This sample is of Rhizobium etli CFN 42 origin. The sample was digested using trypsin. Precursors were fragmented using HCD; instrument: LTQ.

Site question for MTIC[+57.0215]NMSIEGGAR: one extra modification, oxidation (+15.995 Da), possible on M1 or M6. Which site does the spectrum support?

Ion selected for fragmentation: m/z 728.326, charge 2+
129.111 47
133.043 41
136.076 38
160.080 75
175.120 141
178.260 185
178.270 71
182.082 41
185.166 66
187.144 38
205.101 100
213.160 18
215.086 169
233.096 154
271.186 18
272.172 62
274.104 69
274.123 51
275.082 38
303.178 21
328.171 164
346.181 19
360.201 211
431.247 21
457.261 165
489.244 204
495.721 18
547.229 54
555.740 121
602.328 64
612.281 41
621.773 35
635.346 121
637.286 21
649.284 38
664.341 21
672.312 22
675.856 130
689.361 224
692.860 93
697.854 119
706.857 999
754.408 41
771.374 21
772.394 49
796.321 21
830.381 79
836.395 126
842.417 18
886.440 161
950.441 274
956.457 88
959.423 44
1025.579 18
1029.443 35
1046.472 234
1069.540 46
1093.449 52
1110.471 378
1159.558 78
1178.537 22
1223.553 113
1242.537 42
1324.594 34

Modification at M6 explains b2 at 233.096, y9 at 950.441 and y10 at 1110.471; modification at M1 does not. M6 is the modified position, so the peptide reads MTIC[+57.0215]NM[+15.9949]SIEGGAR.

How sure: 99%
Assignments: 175.120 [y1], 303.178 [y3], 360.201 [y4], 489.244 [y5], 602.328 [y6], 689.361 [y7], 836.395 [y8], 950.441 [y9], 1110.471 [y10], 555.740 [y10++], 1223.553 [y11], 612.281 [y11++], 1324.594 [y12], 233.096 [b2], 346.181 [b3], 772.394 [y8-CH4SO], 886.440 [y9-CH4SO], 1046.472 [y10-CH4SO], 1093.449 [y10-NH3], 547.229 [y10-NH3++], 1159.558 [y11-CH4SO], 215.086 [b2-H2O], 328.171 [b3-H2O], 205.101 [a2], 274.123 [internal IC[+57.0215]], 275.082 [internal C[+57.0215]N], 133.043 [imm C(cam)]